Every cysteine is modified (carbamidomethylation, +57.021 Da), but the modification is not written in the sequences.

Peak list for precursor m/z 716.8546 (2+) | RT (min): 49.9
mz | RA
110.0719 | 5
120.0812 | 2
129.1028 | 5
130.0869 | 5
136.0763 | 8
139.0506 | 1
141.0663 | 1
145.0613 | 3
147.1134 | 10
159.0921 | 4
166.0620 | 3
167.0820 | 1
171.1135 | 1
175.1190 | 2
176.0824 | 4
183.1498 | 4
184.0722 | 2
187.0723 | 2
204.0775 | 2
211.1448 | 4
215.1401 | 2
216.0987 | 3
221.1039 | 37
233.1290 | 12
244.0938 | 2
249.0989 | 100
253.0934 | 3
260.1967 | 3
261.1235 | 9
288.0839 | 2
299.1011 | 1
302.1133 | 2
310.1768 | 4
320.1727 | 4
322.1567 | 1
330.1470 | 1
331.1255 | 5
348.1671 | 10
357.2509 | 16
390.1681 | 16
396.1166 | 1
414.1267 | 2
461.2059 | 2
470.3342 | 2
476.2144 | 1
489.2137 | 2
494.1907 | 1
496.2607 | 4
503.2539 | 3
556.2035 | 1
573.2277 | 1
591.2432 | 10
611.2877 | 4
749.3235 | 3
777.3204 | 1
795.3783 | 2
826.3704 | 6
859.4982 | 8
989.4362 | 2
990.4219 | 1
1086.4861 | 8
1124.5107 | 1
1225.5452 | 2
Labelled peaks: 147.1134 = y1 +K, 260.1967 = y2 +L, 357.2509 = y3 +P, 470.3342 = y4 +I, 859.4982 = y7 +PYE, 145.0613 = b2 +GS, 129.1028 = y1-H2O, 130.0869 = y1-NH3, 184.0722 = b3-H2O, 299.1011 = b4-H2O, 414.1267 = b5-H2O, 556.2035 = b7-H2O, 136.0763 = immonium Y
Peptide call: GSGDDAAPYEIPLK 90%
Mods: none
Chemical formula: C63H97N15O23
Theoretical neutral mass: 1431.6882 Da
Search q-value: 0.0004
Source protein: Flagellar filament outer layer protein FlaA (HMPREF9195_00014, A0AA87NNU0)
Residues: 108-121
Residues the ladder does not order: G1-S2, G3-A7, P8-E10

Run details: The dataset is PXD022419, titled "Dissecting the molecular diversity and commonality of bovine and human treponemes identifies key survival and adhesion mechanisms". Sample details: organism: Treponema sp. T19; material: cell pellet. Proteolysis was carried out with trypsin. The spectra were recorded on Q Exactive.